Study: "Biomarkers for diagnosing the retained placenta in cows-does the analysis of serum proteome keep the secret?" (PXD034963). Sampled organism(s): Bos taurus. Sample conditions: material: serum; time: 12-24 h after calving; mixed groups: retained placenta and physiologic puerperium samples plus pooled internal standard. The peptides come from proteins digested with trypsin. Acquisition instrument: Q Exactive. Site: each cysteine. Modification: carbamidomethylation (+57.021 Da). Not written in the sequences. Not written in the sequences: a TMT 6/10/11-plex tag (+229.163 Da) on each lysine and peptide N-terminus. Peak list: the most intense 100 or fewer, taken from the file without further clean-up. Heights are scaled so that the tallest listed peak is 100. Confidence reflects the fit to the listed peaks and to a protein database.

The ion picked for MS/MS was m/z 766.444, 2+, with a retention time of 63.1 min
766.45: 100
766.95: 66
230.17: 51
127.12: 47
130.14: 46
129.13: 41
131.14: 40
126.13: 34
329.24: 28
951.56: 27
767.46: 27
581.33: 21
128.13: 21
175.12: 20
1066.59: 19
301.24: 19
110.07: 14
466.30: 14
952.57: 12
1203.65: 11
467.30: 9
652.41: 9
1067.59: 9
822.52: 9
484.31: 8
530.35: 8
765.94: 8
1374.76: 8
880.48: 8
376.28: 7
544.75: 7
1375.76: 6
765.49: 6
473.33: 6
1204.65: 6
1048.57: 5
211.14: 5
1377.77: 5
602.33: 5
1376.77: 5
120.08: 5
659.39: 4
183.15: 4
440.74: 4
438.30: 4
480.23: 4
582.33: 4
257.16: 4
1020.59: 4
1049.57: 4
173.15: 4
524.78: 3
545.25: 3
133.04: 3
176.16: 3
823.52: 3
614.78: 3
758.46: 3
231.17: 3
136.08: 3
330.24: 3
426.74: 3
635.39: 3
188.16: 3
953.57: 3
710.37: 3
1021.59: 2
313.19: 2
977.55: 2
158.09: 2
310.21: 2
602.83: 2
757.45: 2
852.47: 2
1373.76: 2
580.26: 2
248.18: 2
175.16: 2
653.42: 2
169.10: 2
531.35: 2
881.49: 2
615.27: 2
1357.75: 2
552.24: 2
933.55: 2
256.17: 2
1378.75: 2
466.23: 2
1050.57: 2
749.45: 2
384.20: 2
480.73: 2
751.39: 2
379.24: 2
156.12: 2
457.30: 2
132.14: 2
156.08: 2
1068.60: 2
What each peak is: 175.12 is y_1 +R, 652.41 is y_6, 822.52 is y_8 +GL, 951.56 is y_9 +E, 1066.59 is y_10 +N[Deamidated], 1203.65 is y_11 +H, 602.33 is y_11^2, 329.24 is b_1 +V, 466.30 is b_2 +H, 581.33 is b_3 +N[Deamidated], 710.37 is b_4 +E, 880.48 is b_6 +GL, 440.74 is b_6^2, 1048.57 is b_8 +PA, 524.78 is b_8^2, 158.09 is y_1-NH3, 257.16 is y_2-NH3, 635.39 is y_6-NH3, 933.55 is y_9-H2O, 301.24 is a_1, 438.30 is a_2, 852.47 is a_6, 757.45 is prec-H2O^2, 766.45 is prec^2, 169.10 is int PA, 183.15 is int LP-CO, 211.14 is int LP, 310.21 is int PIV, 379.24 is int LPAP, 110.07 is immonium H, 230.17 is whole tag, 126.13 is reporter, 127.12 is reporter, 128.13 is reporter, 129.13 is reporter, 130.14 is reporter, 131.14 is reporter, 132.14 is reporter+i, 231.17 is whole tag+i, 330.24 is b_1+i, 582.33 is b_3+i, 602.83 is y_11^2+i, 653.42 is y_6+i, 766.95 is prec^2+i, 823.52 is y_8+i, 881.49 is b_6+i, 952.57 is y_9+i, 953.57 is y_9+2i, 1049.57 is b_8+i, 1050.57 is b_8+2i, 1067.59 is y_10+i, 1068.60 is y_10+2i, 1204.65 is y_11+i
Proposed peptides:
  VHN[Deamidated]EGLPAPIVR | confident, 99%
PTMs: deamidation on N3 | Monoisotopic mass: 1530.8721 Da | Bond coverage: 7 of 11 | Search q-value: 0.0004 | Taxon: Bos taurus | Neutral mass: 1530.873 Da